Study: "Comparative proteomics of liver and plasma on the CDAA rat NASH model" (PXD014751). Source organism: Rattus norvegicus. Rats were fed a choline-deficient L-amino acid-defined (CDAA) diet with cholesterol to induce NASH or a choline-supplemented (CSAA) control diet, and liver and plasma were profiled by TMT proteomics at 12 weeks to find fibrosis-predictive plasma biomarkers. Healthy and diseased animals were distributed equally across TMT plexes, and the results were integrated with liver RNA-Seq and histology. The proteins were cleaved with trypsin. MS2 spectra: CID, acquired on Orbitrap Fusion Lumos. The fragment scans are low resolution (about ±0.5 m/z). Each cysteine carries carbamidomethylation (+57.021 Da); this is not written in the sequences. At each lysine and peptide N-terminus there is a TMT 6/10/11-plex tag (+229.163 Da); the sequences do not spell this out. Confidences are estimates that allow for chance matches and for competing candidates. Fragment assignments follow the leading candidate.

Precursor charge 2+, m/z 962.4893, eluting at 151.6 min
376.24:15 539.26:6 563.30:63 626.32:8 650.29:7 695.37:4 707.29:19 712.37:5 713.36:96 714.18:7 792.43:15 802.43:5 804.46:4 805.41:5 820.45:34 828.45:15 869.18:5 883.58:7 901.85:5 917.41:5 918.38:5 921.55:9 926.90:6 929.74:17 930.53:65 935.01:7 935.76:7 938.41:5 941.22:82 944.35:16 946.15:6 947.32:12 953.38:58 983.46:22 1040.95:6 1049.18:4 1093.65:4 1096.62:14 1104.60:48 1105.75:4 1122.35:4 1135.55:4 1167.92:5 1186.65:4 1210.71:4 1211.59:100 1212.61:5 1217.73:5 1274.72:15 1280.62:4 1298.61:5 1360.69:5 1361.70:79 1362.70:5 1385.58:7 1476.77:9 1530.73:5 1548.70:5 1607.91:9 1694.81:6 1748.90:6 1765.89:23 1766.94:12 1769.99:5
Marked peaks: 376.24 is y1; 539.26 is y2; 626.32 is y3; 713.36 is y4; 828.45 is y5; 1104.60 is y7; 1217.73 is y8; 1274.72 is y9; 1361.70 is y10; 1476.77 is y11; 1607.91 is y12; 804.46 is y12^2; 563.30 is b3; 650.29 is b4; 707.29 is b5; 820.45 is b6; 983.46 is b7; 1096.62 is b8; 1211.59 is b9; 1298.61 is b10; 1385.58 is b11; 1548.70 is b12; 695.37 is y4-H2O; 802.43 is b6-H2O; 1280.62 is b10-H2O; 1530.73 is b12-H2O; 792.43 is a6; 953.38 is prec-H2O^2; 714.18 is y4+i; 1105.75 is y7+i; 1212.61 is b9+i; 1362.70 is y10+i
Candidates:
1. SMDSGIYLDSSYK, probability 99%
PTMs: only the fixed ones | Molecular formula: C79[13C]8H136N16[15N]2O28S | Monoisotopic mass: 1922.9701 Da | Bond coverage: 12 of 12 | Precursor neutral mass: 1922.964 Da